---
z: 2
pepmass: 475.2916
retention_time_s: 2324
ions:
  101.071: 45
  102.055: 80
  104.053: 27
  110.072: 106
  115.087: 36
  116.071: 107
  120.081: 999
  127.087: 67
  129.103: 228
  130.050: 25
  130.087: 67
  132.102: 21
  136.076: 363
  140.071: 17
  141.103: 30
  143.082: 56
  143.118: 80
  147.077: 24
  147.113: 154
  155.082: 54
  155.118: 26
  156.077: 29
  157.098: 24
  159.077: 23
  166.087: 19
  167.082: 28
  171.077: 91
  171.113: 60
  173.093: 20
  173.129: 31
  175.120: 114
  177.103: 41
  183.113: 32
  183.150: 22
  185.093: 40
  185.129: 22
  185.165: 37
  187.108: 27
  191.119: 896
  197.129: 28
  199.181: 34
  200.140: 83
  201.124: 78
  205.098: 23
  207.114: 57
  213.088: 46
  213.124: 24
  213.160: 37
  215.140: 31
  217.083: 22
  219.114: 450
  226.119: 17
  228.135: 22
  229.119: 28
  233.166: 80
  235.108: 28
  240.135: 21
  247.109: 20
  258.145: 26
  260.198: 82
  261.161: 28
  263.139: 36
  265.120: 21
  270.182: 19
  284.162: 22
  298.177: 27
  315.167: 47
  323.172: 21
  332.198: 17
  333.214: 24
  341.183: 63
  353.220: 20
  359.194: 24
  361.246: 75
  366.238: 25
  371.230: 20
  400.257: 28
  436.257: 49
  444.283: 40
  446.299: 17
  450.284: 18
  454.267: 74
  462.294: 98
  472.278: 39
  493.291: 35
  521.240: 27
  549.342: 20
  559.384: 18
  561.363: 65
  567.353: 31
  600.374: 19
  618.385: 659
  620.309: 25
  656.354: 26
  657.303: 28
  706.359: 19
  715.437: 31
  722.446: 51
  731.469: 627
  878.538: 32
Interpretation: AFLGVTTLK (99%)
Chemical formula: C45H76N10O12; Calculated monoisotopic mass: 948.5644 Da; Bond coverage: 8 of 8; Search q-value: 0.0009
Identified fragments:
y1 +K 147.11
y2 +L 260.20
y3 +T 361.25
y4 +T 462.29
y5 +V 561.36
y6 +G 618.39
y7 +L 731.47
y7^2 366.24
y8 +F 878.54
b2 +AF 219.11
b3 +L 332.20
y1-H2O 129.10
y1-NH3 130.09
y4-H2O 444.28
y6-H2O 600.37
a2 191.12
internal LG-CO 143.12
internal GV 157.10
internal LG 171.11
internal VT-CO 173.13
internal VT-H2O 183.11
internal TL-H2O 197.13
internal VT 201.12
internal TL 215.14
internal FL-CO 233.17
internal GVT-H2O 240.14
internal GVT 258.15
internal FL 261.16
internal LGV 270.18
internal GVTT 359.19
internal LGVT 371.23
immonium F 120.08

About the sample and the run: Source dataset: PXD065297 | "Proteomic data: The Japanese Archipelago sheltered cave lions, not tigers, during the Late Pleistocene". Conditions of this sample: organism: Panthera tigris; material: bone; setting: modern museum specimen; extract: ammonium bicarbonate extraction, trypsin digestion. Enzymatic digestion was performed using trypsin. Instrument: Orbitrap Exploris 480; fragmentation: HCD.